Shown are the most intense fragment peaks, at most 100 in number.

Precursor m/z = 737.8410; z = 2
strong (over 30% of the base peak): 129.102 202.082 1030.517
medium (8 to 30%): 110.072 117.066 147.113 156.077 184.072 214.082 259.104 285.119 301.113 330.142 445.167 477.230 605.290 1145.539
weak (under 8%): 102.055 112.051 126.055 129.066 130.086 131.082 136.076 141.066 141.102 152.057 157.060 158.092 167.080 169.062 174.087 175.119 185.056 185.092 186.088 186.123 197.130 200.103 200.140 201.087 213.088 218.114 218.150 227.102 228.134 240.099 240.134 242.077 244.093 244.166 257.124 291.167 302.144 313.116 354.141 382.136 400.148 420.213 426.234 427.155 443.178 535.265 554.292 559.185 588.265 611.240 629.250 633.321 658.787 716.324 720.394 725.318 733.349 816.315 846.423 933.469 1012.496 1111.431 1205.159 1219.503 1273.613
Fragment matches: 1030.52 -> y10 | 202.08 -> b2 | 129.10 -> y1-H2O | 445.17 -> b5 | 259.10 -> b3 | 184.07 -> b2-H2O | 477.23 -> y5 | 147.11 -> y1 | 330.14 -> b4 | 117.07 -> a1 | 1145.54 -> y11 | 301.11 -> internal GGAD | 605.29 -> y6 | 588.27 -> y6-NH3 | 1012.50 -> y10-H2O | 291.17 -> y3 | 733.35 -> y7 | 130.09 -> y1-NH3 | 129.07 -> internal GA | 426.23 -> internal PSLQ | 257.12 -> internal QQ | 716.32 -> y7-NH3 | 186.09 -> internal QG | 846.42 -> y8 | 102.06 -> imm. E | 185.09 -> internal PS | 244.09 -> internal GAD | 933.47 -> y9 | 427.16 -> b5-H2O | 174.09 -> a2 | 302.14 -> a4 | 1273.61 -> y13 | 554.29 -> internal PSLQQ | 213.09 -> internal DP | 611.24 -> b7-H2O | 629.25 -> b7 | 420.21 -> y4 | 158.09 -> internal QG-CO | 167.08 -> internal PS-H2O
Potential peptides:
  (cam)-SGGADPSLQQGEGSK	more likely than not
Neutral mass: 1473.667 Da

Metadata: The analysed material came from Mus musculus. Sample conditions: strain: NOD; material: pancreatic islets. Proteins were cut into peptides with trypsin. The instrument was timsTOF. Fragment m/z values are singly charged equivalents where a charge could be assigned, and as recorded otherwise.